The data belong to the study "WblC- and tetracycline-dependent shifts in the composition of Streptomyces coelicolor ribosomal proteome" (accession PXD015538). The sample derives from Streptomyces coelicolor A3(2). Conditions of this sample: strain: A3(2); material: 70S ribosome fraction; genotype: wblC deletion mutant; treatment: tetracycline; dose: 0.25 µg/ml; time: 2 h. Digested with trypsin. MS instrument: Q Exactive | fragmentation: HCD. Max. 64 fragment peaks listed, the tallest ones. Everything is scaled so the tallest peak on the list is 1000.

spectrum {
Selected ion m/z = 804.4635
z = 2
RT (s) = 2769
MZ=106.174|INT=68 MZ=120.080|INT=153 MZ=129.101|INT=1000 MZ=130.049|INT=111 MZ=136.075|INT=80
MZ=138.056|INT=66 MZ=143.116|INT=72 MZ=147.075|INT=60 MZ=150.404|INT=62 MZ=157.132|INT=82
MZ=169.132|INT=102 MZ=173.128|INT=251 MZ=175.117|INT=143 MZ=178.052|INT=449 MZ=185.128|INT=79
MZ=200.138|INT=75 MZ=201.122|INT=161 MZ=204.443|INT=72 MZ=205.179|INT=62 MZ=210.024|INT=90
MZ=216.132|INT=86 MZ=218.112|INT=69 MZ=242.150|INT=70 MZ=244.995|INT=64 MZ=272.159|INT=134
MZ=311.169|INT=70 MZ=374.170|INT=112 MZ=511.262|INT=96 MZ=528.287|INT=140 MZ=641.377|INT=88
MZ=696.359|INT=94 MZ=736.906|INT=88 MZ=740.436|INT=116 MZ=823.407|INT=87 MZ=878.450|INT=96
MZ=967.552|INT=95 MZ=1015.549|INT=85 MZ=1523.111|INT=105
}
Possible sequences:
- TVALQQGAVVLPQQR (confidence 90%)
Chemical formula: C70H122N22O21; Calculated mass: 1606.9155 Da; Matched intensity: 25%; Bond coverage: 6 of 14; Protein: Integral membrane protein (SCO7001, Q9KZF2); Location: 330-344; Protein's organism: Streptomyces coelicolor
Annotated peaks: 173.128 a2, 175.117 y1, 201.122 b2, 272.159 b3, 511.262 y4-NH3, 528.287 y4, 641.377 y5, 740.436 y6, 967.552 b10